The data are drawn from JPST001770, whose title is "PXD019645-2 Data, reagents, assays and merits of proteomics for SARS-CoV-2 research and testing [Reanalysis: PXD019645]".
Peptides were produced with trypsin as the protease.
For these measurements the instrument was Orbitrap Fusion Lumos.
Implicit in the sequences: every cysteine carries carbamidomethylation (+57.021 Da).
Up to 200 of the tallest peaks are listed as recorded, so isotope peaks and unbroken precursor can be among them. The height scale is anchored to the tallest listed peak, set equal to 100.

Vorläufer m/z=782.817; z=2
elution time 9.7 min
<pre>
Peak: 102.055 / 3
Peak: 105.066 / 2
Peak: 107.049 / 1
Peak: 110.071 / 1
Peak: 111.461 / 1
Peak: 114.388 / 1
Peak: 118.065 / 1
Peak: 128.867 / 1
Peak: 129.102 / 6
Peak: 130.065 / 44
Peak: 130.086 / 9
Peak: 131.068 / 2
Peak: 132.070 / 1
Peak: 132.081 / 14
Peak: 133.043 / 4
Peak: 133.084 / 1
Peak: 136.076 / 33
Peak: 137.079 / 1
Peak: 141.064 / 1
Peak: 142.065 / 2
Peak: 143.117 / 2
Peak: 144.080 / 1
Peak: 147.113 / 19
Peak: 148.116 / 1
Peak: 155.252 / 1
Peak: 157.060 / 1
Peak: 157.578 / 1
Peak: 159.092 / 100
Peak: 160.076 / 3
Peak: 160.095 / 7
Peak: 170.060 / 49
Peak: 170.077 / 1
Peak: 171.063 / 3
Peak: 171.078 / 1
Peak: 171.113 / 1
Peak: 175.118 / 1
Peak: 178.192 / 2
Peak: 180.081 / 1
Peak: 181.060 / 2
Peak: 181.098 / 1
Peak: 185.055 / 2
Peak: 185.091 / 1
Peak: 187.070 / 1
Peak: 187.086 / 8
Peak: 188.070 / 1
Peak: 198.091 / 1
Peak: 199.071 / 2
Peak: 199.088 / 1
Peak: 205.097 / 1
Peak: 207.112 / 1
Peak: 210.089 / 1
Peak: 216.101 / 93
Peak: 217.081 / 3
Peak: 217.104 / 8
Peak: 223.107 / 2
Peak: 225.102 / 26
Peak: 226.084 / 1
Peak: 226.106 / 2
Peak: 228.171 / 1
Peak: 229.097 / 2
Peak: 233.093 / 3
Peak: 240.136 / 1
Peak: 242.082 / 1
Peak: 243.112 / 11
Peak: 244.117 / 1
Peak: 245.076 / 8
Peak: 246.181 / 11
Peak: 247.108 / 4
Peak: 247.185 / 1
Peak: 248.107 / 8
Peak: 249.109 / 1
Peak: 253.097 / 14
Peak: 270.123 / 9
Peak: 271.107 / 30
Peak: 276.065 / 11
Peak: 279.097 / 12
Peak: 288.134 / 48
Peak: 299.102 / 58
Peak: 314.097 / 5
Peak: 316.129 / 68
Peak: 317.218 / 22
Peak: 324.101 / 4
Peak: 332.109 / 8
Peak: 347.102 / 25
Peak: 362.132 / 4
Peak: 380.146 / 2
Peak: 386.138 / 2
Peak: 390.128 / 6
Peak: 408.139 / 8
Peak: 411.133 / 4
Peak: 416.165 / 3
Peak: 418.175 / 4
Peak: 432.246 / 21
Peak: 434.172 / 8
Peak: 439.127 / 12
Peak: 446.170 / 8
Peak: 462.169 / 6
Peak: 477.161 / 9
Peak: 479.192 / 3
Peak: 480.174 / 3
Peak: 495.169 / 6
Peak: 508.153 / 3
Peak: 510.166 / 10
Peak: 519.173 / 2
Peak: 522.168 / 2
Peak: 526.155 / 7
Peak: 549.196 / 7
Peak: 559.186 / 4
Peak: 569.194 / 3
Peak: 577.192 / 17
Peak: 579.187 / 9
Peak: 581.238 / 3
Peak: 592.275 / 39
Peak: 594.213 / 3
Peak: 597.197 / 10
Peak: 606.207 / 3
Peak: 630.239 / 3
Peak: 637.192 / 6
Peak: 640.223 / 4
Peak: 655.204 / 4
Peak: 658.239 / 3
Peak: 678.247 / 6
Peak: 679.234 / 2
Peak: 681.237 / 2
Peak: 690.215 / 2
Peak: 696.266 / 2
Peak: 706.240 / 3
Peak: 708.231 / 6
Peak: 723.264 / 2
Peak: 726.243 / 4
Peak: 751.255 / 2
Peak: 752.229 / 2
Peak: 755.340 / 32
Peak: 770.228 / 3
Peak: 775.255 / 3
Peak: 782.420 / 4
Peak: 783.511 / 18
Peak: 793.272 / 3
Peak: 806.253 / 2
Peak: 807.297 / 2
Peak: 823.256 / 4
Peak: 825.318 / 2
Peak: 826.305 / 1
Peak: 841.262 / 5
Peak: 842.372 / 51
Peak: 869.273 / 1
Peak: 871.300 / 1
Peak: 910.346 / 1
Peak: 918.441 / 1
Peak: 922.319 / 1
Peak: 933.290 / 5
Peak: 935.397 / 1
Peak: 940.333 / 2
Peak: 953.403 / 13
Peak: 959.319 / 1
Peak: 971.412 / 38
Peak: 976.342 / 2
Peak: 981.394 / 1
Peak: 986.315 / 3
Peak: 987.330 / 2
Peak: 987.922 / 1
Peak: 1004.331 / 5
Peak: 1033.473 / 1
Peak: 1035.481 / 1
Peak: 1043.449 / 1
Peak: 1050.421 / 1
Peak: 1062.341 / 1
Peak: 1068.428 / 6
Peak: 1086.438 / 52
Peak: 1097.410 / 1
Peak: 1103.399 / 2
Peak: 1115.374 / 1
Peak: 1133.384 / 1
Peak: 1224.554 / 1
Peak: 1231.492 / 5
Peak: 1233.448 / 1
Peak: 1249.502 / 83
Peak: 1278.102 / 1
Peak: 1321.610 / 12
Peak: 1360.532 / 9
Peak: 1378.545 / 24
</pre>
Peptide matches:
1) WEYDESYCDAVK, probability 99%
Molecular formula: C69H93N15O25S | Calculated monoisotopic mass: 1563.6188 Da | Cleavages seen: 11 of 11 | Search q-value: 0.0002 | Residues whose order the peaks leave open: none
Peak annotations:
mz,ion
159.09,imm W
1249.50,y10
316.13,b2
1086.44,y9
842.37,y7
288.13,a2
592.28,y5
971.41,y8
136.08,imm Y
755.34,y6
347.10,internal CDA
1378.55,y11
317.22,y3
432.25,y4
147.11,y1
953.40,y8-H2O
279.10,internal YD
439.13,internal YCD
246.18,y2
276.07,internal CD
510.17,internal YCDA
130.09,y1-NH3
1360.53,y11-H2O
446.17,internal CDAV
332.11,internal DES
245.08,internal DE
408.14,internal EYD
526.16,internal SYCD
160.10,imm W+i
495.17,internal YDES
129.10,y1-H2O
390.13,internal EYD-H2O
1068.43,y9-H2O
1231.49,y10-H2O
314.10,internal DES-H2O
324.10,internal YC
362.13,internal ESY-H2O
133.04,imm C(cam)
411.13,internal SYC
217.08,internal ES
594.21,b4
102.06,imm E
479.19,b3
723.26,b5
380.15,internal ESY
199.07,internal ES-H2O
143.12,internal AV-CO
171.11,internal AV
187.07,internal DA
228.17,y2-H2O
1133.38,b8
1115.37,b8-H2O
137.08,imm Y+i
247.19,y2+i
148.12,y1+i